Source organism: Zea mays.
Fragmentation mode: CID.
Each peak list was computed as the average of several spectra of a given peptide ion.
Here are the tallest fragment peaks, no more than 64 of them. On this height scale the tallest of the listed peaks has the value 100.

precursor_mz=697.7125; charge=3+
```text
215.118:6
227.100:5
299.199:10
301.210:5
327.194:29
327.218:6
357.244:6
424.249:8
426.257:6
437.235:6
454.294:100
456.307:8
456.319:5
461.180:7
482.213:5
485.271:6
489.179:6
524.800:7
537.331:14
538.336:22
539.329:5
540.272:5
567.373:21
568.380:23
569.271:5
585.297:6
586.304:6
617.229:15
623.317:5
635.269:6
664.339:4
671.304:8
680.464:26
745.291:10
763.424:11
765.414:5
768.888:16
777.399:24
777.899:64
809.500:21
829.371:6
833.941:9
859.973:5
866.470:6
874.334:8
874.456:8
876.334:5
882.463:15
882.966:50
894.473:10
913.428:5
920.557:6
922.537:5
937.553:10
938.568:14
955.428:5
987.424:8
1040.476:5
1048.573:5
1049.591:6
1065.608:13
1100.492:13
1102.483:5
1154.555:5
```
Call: AAALPLPEMMQQ[+0.9840]EIIPPLK (55%); AAALPLPEMMQ[+0.9840]QEIIPPLK (45%)
The peaks do not settle the modification site.
Annotated peaks, taking the likeliest candidate: 227.100 is PE internal, 299.199 is a4+, 327.194 is b4+, 357.244 is y3+, 424.249 is b5+, 437.235 is PLPE internal, 454.294 is y4+, 489.179 is PEMM internal, 524.800 is y9-H2O++, 537.331 is b6+, 567.373 is y5+, 617.229 is PEMMQ internal, 680.464 is y6+, 763.424 is b8+, 768.888 is y13-H2O++, 777.899 is y13++, 809.500 is y7+, 866.470 is a9+, 874.456 is y15-NH3++, 882.966 is y15++, 894.473 is b9+, 1048.573 is y9-H2O+, 1049.591 is y9-NH3+